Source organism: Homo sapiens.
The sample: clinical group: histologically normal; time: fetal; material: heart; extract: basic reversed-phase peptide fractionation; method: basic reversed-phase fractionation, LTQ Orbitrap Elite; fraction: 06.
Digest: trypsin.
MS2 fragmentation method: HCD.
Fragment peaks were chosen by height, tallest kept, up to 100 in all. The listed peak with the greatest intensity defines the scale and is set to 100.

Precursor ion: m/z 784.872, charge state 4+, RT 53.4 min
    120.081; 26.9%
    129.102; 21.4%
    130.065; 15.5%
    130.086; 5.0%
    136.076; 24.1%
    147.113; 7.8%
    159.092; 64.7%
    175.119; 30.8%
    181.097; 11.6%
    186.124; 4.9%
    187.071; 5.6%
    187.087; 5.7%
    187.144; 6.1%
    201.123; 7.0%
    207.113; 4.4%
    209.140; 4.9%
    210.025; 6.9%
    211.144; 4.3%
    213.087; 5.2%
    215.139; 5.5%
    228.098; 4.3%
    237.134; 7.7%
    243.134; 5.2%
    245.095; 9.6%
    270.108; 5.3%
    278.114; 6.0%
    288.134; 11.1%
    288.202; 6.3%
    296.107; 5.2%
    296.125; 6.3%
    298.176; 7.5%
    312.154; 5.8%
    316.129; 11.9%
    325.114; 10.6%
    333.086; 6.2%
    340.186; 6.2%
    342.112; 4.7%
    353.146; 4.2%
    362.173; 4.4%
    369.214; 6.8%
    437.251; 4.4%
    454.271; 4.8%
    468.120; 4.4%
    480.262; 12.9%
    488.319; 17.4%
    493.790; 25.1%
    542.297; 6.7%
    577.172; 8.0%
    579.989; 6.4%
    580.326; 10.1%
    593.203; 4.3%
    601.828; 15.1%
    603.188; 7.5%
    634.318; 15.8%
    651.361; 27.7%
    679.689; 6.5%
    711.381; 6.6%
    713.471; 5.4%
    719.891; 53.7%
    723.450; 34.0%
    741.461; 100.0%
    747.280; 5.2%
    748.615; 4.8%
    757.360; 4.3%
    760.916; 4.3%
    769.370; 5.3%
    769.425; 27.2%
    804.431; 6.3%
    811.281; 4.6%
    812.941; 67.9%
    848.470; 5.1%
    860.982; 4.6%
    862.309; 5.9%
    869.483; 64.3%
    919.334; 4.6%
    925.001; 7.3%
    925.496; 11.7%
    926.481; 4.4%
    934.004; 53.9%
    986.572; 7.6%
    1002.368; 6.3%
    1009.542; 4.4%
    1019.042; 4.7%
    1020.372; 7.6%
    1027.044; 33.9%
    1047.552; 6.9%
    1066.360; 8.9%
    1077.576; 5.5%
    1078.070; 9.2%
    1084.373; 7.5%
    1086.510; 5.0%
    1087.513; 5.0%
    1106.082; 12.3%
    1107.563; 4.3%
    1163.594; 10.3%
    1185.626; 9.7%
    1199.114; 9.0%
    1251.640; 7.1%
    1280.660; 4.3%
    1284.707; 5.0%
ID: M(+15.99)PDGC(+57.02)YADGTWELSVHVTDLNRDVTLR [99%]
Formula: C133H206N38O46S2
Share of listed intensity explained: 66%
Backbone bonds with an ion: 19 of 26
Protein: Fermitin family homolog 2 (FERMT2, Q96AC1)
Position in protein: 8-34
Taxon: Homo sapiens
Fragment annotation:
136.076: immonium Y
159.092: immonium W
175.119: y1
181.097: b2-64
186.124: y3-18(2+)
187.071: internal AD
187.144: internal TL-28
201.123: internal LS
209.140: internal VH-28
213.087: internal PD
215.139: internal TL
237.134: internal VH
243.134: internal EL
245.095: b2
270.108: internal PDG
288.134: internal TW
288.202: y2
296.125: b3-64
316.129: internal WE
333.086: internal DGC(+57.02)
342.112: b3-18
353.146: b4-64
437.251: y7(2+)
480.262: y12(3+)
488.319: y4
493.790: y8(2+)
542.297: y14(3+)
577.172: b5
579.989: y15(3+)
580.326: y15(3+) 13C
593.203: internal PDGC(+57.02)Y
601.828: y10(2+)
651.361: y11(2+)
711.381: y12-17(2+)
719.891: y12(2+)
747.280: b7-64
760.916: y13-17(2+)
769.425: y13(2+)
804.431: y14-17(2+)
811.281: b7
812.941: y14(2+)
869.483: y15(2+)
925.001: y16-18(2+)
925.496: y16-17(2+)
934.004: y16(2+)
986.572: y8
1020.372: b10-64
1027.044: y17(2+)
1066.360: b10-18
1077.576: y18(2+)
1078.070: y18(2+) 13C
1084.373: b10
1106.082: y19(2+)
1163.594: y20(2+)
1185.626: y10-17
1199.114: y21(2+)